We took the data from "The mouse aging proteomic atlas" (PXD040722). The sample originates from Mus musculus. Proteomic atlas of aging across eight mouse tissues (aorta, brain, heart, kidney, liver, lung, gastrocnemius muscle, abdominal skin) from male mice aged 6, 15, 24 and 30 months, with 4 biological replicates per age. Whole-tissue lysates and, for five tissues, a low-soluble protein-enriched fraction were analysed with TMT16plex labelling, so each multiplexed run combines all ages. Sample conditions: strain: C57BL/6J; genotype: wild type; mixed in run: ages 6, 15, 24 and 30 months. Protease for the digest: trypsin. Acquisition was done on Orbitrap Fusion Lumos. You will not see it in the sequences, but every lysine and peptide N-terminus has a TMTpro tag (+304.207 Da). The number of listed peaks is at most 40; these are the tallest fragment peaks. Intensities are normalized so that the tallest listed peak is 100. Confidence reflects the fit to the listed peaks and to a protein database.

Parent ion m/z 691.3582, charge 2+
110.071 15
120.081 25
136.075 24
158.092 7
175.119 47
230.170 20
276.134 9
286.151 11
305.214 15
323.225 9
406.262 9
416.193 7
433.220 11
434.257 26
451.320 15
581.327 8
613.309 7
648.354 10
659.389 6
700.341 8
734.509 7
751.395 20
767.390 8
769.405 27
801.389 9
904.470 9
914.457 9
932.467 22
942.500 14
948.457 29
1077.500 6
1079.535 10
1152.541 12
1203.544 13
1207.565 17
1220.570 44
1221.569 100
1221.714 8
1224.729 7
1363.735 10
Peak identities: 120.081 -> F immonium, 136.075 -> Y immonium, 158.092 -> y1-NH3, 175.119 -> y1, 276.134 -> internal FQ, 286.151 -> y2-NH3, 305.214 -> cleaved tag, 406.262 -> a1, 433.220 -> y3-NH3, 434.257 -> b1, 581.327 -> b2, 613.309 -> y4, 700.341 -> y5, 751.395 -> b4-H2O, 769.405 -> b4, 801.389 -> y6, 904.470 -> a5, 914.457 -> b5-H2O, 932.467 -> b5, 948.457 -> y7, 1079.535 -> b6
Candidate peptides: {"EFTSYFQR": 0.99}
PTMs: only the fixed ones
Explained intensity: 51%
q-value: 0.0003
Protein match: FERM, ARHGEF and pleckstrin domain-containing protein 2 (Farp2, Q91VS8)
Location: 635-642
Taxon: Mus musculus
Order not fixed by the main ion series: none